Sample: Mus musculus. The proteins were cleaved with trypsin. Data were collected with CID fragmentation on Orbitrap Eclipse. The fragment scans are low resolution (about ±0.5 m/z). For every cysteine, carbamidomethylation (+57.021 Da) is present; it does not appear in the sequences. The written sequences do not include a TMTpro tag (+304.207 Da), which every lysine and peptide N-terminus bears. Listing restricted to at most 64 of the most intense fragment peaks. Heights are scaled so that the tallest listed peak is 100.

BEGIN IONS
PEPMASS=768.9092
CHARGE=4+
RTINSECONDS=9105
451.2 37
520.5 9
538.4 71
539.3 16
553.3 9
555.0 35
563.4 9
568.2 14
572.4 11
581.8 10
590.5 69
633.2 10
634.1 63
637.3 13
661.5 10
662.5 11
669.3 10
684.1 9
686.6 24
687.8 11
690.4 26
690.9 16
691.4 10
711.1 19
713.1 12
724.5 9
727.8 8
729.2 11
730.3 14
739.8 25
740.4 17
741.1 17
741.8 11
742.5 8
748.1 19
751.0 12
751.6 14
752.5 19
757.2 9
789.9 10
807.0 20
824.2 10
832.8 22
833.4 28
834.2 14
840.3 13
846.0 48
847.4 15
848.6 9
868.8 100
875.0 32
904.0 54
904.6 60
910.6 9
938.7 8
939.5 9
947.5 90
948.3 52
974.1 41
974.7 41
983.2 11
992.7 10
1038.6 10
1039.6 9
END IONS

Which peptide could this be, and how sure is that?
YNTAADALAALVDAAASAPQMDVSK (0.99)

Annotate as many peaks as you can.
868.8: b15^2
947.5: b17^2
538.4: y2
590.5: y8^2
634.1: y9^2 or b10^2
904.0: y15^2 or b16^2
974.1: b18-H2O^2
451.2: y1
555.0: y7^2
752.5: y4
740.4: y12^2 or b12^2
539.3: y2 iso1
847.4: y14^2
637.3: y3
983.2: b18^2
939.5: y16^2

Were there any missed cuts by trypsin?
Missed sites: 0.

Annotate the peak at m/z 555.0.
Ion: y7^2. m/z: 555.0. Corresponds to the last 7 residues (PQMDVSK), charge 2+.

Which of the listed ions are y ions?
y1, y2, y3, y4, y7, y8, y14 and y16.